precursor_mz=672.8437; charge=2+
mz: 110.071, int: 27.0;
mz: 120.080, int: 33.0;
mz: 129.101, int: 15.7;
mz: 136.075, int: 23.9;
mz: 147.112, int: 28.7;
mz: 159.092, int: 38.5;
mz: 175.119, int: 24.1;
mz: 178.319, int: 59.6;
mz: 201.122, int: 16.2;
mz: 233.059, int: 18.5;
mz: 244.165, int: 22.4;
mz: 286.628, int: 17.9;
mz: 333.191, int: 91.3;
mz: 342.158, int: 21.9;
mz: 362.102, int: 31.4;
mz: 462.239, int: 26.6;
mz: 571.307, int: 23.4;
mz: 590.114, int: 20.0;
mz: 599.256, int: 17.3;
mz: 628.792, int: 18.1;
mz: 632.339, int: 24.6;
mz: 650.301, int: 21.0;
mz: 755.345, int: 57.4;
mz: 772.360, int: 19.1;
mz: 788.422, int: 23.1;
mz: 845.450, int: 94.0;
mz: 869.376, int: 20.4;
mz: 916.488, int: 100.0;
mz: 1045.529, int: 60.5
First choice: EGLEAGGVAVSMPK (0.99)
Mods: none; Monoisotopic mass: 1343.6755 Da; Backbone bonds with an ion: 8 of 13; Residues the ladder does not order: E1-L3, G7-V8, A9-V10, S11-M12
What each peak is: {"916.488": "y(10)", "845.450": "y(9)", "1045.529": "y(11)", "147.112": "y(1)", "462.239": "y(4)", "632.339": "y(6)", "788.422": "y(8)", "244.165": "y(2)", "129.101": "y(1)-H2O"}

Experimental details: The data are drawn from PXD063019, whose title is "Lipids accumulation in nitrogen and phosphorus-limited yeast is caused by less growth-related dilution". Species listed for the study: Yarrowia lipolytica and Rhodotorula toruloides. Proteolytic enzyme: trypsin. The method of fragmentation was HCD.